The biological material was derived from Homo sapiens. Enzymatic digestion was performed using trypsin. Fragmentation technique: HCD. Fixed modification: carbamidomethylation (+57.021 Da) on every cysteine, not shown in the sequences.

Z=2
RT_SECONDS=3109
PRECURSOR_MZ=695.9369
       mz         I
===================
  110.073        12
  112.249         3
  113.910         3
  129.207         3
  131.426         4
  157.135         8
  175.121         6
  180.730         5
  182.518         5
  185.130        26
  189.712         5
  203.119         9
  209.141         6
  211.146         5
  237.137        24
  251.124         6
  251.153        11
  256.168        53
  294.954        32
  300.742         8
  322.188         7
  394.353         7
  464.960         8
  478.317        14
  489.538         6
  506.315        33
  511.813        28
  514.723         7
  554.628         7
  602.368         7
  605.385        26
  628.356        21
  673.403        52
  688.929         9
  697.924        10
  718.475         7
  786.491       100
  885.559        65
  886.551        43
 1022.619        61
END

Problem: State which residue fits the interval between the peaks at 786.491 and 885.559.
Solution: The peaks are 99.068 apart, matching valine (V) with residue mass 99.068.

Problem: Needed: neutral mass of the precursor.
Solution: Applying (m/z − 1.00728) × 2 yields 1389.859 Da.

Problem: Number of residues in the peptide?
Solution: Number of residues: 13.

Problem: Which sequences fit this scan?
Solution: ALALHVLAQVISR (0.99)

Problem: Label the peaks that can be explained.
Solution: imm H 110.073, a2 157.135, y1 175.121, b2 185.130, internal HV-CO 209.141, internal HV 237.137, internal LH 251.153, b3 256.168, internal ALH 322.188, a5 478.317, b5 506.315, y9++ 511.813, y5 602.368, b6 605.385, y6 673.403, y7 786.491, y8 885.559, y9 1022.619